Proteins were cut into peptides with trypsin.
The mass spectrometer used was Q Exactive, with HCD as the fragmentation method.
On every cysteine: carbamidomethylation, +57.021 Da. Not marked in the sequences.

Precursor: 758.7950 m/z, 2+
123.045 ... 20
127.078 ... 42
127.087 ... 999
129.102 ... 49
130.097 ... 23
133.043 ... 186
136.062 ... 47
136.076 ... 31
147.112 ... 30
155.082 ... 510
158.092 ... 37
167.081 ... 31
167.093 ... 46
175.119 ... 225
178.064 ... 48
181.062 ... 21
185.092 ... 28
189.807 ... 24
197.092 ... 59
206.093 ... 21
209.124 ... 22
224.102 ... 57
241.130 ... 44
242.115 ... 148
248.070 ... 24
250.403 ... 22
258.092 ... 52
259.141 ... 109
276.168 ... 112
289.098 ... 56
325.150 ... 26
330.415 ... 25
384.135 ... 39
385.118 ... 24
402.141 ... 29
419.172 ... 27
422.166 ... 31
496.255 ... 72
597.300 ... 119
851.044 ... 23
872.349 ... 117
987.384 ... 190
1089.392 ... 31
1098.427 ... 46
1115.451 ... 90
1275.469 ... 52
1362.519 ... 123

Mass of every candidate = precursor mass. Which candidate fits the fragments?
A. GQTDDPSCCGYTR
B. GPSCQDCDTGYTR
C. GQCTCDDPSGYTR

The answer is B, GPSCQDCDTGYTR.

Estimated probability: 99%
Explained peaks: 127.087 a2; 155.082 b2; 175.119 y1; 987.384 y8; 133.043 C(cam) immonium; 242.115 b3; 1362.519 y11; 597.300 y5; 872.349 y7; 276.168 y2; 259.141 y2-NH3; 1115.451 y9; 496.255 y4; 224.102 b3-H2O; 289.098 internal CQ; 1275.469 y10; 1098.427 y9-NH3; 384.135 b4-H2O; 158.092 y1-NH3; 136.076 Y immonium; 167.081 internal PS-H2O; 402.141 b4; 185.092 internal PS; 248.070 internal SC